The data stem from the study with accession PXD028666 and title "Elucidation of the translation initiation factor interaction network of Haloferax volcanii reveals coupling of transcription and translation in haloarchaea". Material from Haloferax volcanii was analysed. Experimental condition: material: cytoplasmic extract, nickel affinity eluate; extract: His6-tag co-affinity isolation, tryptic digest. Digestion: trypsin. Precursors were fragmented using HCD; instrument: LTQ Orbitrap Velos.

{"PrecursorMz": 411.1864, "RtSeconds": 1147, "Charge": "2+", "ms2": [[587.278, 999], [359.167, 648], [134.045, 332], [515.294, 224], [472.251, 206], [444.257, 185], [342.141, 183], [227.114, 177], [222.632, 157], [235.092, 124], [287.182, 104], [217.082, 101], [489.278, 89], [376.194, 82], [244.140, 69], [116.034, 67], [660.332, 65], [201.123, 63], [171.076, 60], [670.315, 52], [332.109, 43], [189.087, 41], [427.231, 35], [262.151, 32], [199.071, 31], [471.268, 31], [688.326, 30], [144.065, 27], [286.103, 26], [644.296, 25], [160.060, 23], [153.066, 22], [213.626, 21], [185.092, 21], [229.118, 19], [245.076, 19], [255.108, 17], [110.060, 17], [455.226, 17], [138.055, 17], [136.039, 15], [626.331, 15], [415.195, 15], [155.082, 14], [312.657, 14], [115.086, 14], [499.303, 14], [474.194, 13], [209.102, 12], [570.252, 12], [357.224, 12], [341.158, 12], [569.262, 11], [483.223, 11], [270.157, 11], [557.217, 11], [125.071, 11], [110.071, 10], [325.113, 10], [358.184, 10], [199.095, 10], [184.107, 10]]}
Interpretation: SRDIDTD (98%)
Chemical formula: C31H52N10O16; Calculated monoisotopic mass: 820.3563 Da; Error: +2.4 ppm; Specificity: one end was not made by the enzyme
Peak identities: 116.034: y1-H2O | 134.045: y1 | 201.123: DI-CO internal | 217.082: y2-H2O | 227.114: b2-NH3 | 229.118: DI internal | 235.092: y2 | 244.140: b2 | 332.109: y3-H2O | 341.158: b3-H2O | 342.141: b3-NH3 | 359.167: b3 | 444.257: a4 | 455.226: b4-NH3 | 472.251: b4 | 569.262: b5-H2O | 570.252: b5-NH3 | 587.278: b5 | 660.332: a6 | 670.315: b6-H2O | 688.326: b6